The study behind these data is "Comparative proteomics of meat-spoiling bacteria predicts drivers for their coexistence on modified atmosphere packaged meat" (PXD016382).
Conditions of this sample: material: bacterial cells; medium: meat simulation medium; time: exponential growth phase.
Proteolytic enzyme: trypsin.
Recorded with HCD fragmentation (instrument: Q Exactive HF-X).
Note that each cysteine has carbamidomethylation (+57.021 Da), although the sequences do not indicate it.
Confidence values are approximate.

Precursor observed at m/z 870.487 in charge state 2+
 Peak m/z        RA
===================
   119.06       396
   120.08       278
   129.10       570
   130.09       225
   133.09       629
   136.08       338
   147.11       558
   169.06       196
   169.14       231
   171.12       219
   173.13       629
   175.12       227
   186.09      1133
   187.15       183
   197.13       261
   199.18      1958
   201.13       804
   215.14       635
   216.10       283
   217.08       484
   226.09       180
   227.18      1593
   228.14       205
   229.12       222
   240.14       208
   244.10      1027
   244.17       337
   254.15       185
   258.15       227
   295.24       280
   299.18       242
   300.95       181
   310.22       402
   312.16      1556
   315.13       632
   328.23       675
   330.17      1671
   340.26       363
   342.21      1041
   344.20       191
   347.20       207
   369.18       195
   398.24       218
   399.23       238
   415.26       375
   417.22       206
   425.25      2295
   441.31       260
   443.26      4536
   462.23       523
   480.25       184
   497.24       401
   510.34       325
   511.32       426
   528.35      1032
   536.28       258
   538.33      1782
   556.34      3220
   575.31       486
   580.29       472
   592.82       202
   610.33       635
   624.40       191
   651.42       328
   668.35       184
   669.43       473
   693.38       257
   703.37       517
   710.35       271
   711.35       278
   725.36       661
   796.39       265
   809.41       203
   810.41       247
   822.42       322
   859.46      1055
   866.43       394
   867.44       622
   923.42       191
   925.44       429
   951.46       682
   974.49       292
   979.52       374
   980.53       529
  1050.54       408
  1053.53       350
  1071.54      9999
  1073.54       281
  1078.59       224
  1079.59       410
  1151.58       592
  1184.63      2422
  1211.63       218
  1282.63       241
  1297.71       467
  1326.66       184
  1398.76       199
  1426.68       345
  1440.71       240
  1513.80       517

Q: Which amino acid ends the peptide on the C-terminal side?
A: K = lysine.

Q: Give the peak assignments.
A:
* 147.11 = y1 +K
* 347.20 = y3 +AE
* 462.23 = y4 +D
* 575.31 = y5 +I
* 703.37 = y6 +Q
* 859.46 = y8 +GV
* 974.49 = y9 +D
* 1071.54 = y10 +P
* 536.28 = y10(2+)
* 1184.63 = y11 +L
* 592.82 = y11(2+)
* 1297.71 = y12 +L
* 1398.76 = y13 +T
* 1513.80 = y14 +D
* 227.18 = b2 +II
* 342.21 = b3 +D
* 443.26 = b4 +T
* 556.34 = b5 +L
* 669.43 = b6 +L
* 129.10 = y1-18
* 130.09 = y1-17
* 258.15 = y2-18
* 330.17 = y3-17
* 1053.53 = y10-18
* 425.25 = b4-18
* 538.33 = b5-18
* 651.42 = b6-18
* 199.18 = a2
* 415.26 = a4
* 528.35 = a5
* 187.15 = TL-28 internal
* 197.13 = TL-18 internal
* 201.13 = ID-28 internal
* 215.14 = TL internal
* 217.08 = DT internal
* 228.14 = VQ internal
* 229.12 = ID internal
* 310.22 = TLL-18 internal
* 328.23 = TLL internal
* 369.18 = PDGV internal
* 497.24 = PDGVQ internal
* 610.33 = PDGVQI internal

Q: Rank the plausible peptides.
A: IIDTLLPDGVQIDAEK
Estimated probability: 99%

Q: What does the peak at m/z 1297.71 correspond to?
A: What appears at m/z 1297.71 is y12, namely the last 12 residues (LLPDGVQIDAEK), charge 1+.

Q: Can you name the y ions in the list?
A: y1, y3, y4, y5, y6, y8, y9, y10, y11, y12, y13 and y14.

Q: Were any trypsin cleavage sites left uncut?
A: Zero missed sites.

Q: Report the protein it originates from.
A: Regulatory protein MsrR (CKN69_10095, A0A5F0MC31, Carnobacterium divergens), residues 157 to 172; the same sequence is also encoded elsewhere (other genes: 1).